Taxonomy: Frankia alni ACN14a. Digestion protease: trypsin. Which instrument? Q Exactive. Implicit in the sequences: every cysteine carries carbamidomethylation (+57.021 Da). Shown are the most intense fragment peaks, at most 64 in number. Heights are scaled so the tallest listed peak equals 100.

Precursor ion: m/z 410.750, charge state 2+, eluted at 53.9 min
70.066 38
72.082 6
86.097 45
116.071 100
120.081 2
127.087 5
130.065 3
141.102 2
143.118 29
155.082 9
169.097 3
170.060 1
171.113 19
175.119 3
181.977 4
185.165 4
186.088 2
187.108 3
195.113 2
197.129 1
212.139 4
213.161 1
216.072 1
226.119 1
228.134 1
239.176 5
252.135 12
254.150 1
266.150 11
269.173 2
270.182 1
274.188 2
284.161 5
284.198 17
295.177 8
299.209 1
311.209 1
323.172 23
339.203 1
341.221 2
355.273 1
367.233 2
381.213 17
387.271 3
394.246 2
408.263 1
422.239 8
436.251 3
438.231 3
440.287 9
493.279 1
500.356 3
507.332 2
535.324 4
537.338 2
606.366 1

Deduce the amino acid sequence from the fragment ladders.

With m/z 410.750 and charge 2+, the precursor has a neutral mass of 819.485 Da.

With water plus a proton (19.018) as the starting point, the y ladder from the C-terminus reads:
y1 116.071: +97.053 = P
y2 187.108: +71.037 = A
y3 284.161: +97.053 = P
y4 381.213: +97.052 = P
y5 438.231: +57.018 = G
The whole peptide (MH+) lies 382.26 above the last y ion, matching a gap, not read here

Reading from the N-terminal end, the b series starts at a proton (1.007):
b2 171.113: +170.106 = possibly A + V, or G + L/I
b3 284.198: +113.085 = L/I
b(n) 440.287: +156.089 = possibly R, or G + V
b(n) 537.338: +97.051 = P
MH+ minus water minus the last b ion: 265.14 = possibly H + K

The complement of y 438.231 lies 99.07 from b 284.198: V

That gives [170.106 Da]LVGPPAP; these steps do not settle the rest. Any L could be I.

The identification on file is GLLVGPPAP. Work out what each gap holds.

170.106 = GL (calculated 170.106)
Peptide mass: 819.485 Da (calculated).

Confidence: near certain, 99%
Annotated peaks: 116.071 y1; 86.097 imm(L/I); 70.066 imm(P); 143.118 a2; 323.172 internal GPPA; 171.113 b2; 381.213 y4; 284.198 b3; 252.135 internal GPP; 266.150 y3-H2O; 440.287 b5; 155.082 internal GP; 72.082 imm(V); 284.161 y3; 127.087 internal GP-CO; 185.165 internal LV-CO; 169.097 y2-H2O; 438.231 y5; 187.108 y2; 195.113 internal PP; 537.338 b6; 367.233 internal LVGP; 270.182 internal LVG; 254.150 internal VGP; 213.161 internal LV